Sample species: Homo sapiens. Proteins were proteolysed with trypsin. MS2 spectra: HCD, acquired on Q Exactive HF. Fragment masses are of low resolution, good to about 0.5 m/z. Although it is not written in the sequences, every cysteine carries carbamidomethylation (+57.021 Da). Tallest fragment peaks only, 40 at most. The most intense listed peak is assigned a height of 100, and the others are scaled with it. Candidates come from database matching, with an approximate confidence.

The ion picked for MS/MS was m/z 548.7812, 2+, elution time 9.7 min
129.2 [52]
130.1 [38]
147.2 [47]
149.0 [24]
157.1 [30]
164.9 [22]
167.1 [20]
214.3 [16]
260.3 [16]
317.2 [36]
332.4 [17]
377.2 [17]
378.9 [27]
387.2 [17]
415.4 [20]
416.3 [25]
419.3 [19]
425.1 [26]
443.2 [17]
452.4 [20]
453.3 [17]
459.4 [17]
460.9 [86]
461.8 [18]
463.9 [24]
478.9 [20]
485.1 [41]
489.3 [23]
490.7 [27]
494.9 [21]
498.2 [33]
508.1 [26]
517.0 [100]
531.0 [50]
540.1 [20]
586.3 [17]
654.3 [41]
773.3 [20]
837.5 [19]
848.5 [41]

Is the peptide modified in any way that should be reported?
Yes, namely oxidation on M2.

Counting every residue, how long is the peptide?
It has 10 residues.

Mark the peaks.
* 129.2 = y1-H2O
* 147.2 = y1
* 848.5 = y8
* 654.3 = y6
* 317.2 = y3
* 498.2 = y9²⁺
* 425.1 = b4-H2O
* 416.3 = y4
* 419.3 = b8²⁺
* 837.5 = b8
* 443.2 = b4
* 260.3 = y2

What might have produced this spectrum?
TM[+15.9949]GHHTVGLK
Match confidence: almost certain
Lower-ranked matches: none close

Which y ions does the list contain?
y1, y2, y3, y4, y6, y8 and y9.

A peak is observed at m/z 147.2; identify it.
m/z 147.2 is identified as y1, representing the last residue (K), charge 1+.